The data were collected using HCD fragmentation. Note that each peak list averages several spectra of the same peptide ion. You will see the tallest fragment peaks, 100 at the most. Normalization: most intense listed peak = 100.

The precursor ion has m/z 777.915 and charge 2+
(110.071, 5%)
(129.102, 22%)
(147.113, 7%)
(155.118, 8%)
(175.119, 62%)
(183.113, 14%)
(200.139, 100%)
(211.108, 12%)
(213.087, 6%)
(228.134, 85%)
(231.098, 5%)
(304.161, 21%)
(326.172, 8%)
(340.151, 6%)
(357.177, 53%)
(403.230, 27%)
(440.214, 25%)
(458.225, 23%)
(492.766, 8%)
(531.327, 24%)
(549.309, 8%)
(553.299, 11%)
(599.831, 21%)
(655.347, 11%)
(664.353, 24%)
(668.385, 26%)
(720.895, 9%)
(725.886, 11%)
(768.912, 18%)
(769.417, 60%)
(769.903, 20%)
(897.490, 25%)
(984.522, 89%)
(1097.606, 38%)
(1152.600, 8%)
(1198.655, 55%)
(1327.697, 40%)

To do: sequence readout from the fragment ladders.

With a charge of 2+, the precursor at m/z 777.915 amounts to 1553.815 Da as a neutral molecule.

y series, C-terminal end first, starting from the mass of water plus a proton (19.018):
y1 175.119: +156.101 = R
y2 304.161: +129.042 = E
y3 403.230: +99.069 = V
y4 531.327: +128.097 = K
y5 668.385: +137.058 = H
y7 897.490: +229.105 = perhaps Q + T (order unknown)
y8 984.522: +87.032 = S
y9 1097.606: +113.084 = L/I
y10 1198.655: +101.049 = T
y11 1327.697: +129.042 = E
Delta mass, final y ion to intact peptide (MH+): 227.13 = perhaps A + R, or L/I + N, or Q + V (order unknown)

b-ion series, N-terminus onward, starting at 1.007 (a proton):
b2 228.134: +227.127 = perhaps A + R, or L/I + N, or Q + V (order unknown)
b3 357.177: +129.043 = E
b4 458.225: +101.048 = T
b? 1152.600: +694.375 = residues not identified by this step
(MH+ - H2O) less the final b ion: 384.21 = residues not identified by this step

Combined: <227.127>ETLS<229.105>HKVER. These steps give only the mass of each gap. L = Leu or Ile.

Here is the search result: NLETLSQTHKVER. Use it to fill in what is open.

NL weighs 227.127, for the gap of 227.127.
QT weighs 229.106, for the gap of 229.105.
Total: 1553.816 Da calculated, 1553.815 Da from the precursor.

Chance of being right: 99%
Peak assignments: a2 200.139; y8 984.522; b2 228.134; y1 175.119; y10 1198.655; b3 357.177; y11 1327.697; y9 1097.606; y3 403.230; y5 668.385; b4-H2O 440.214; y7 897.490; y4 531.327; y11^2+ 664.353; b4 458.225; y2 304.161; y10^2+ 599.831; prec-H2O^2+ 768.912; b2-NH3 211.108; b5-H2O 553.299; y11-H2O^2+ 655.347; y12^2+ 720.895; b10 1152.600; y9^2+ 549.309; y8^2+ 492.766; internal ET-H2O 213.087; b3-NH3 340.151; internal ET 231.098; imm. H 110.071